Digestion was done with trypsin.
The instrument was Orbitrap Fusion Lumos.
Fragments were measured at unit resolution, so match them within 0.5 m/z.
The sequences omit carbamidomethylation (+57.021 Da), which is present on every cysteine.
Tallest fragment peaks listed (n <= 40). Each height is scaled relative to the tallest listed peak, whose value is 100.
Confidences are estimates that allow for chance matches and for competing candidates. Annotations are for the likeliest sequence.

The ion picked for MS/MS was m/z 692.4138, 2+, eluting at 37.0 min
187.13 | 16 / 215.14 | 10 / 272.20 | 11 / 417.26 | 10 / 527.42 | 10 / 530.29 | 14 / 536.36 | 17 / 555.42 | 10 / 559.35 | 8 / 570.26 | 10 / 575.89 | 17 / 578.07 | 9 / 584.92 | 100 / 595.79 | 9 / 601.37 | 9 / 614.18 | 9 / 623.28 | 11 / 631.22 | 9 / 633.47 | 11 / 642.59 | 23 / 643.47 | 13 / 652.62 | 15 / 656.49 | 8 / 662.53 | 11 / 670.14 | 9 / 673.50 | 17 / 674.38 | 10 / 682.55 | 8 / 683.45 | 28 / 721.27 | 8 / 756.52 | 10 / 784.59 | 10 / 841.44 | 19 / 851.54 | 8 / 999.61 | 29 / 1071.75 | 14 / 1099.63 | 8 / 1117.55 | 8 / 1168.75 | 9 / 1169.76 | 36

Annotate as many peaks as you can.
187.13 a2
215.14 b2
272.20 b3
417.26 y4
530.29 y5
584.92 y11++
643.47 y6
683.45 parent-H2O++
756.52 y7
999.61 y9
1169.76 y11

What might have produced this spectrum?
TLGINEIIIGVNK - 0.99